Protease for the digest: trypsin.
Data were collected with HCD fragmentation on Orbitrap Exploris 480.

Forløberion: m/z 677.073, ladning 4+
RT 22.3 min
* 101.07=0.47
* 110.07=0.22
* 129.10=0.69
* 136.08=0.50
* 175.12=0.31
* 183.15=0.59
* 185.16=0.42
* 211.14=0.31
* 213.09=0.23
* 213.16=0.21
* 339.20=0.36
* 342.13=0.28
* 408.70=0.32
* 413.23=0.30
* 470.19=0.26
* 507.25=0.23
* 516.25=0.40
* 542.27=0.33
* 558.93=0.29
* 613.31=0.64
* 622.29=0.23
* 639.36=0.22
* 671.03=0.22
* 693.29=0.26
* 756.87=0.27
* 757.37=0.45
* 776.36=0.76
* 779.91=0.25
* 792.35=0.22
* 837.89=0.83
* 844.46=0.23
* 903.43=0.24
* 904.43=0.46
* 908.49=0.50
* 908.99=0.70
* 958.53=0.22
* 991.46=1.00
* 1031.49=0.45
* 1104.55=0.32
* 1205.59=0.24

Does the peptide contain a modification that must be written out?
No modification to report.

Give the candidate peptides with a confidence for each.
PLQPHNESQPDEQTLSQYAEHTR, firm

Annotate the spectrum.
175.12,y1
413.23,y3
542.27,y4
613.31,y5
776.36,y6
904.43,y7
991.46,y8
1104.55,y9
1205.59,y10
837.89,y14++
558.93,y14+++
211.14,b2
339.20,b3
408.70,b7++
903.43,b8
1031.49,b9
516.25,b9++
622.29,b11++
507.25,b9-H2O++
792.35,b14-H2O++
183.15,a2
213.09,internal PD
342.13,internal PDE
470.19,internal QPDE
693.29,internal PHNESQ
101.07,immonium Q
110.07,immonium H
136.08,immonium Y

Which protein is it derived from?
RNA polymerase, sigma-24 subunit, ECF subfamily (Amuc_1517, B2ULF1), residues 5 to 27.

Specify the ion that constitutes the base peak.
m/z: 991.46 | Ion: y8 | Description: the last 8 residues (SQYAEHTR), charge 1+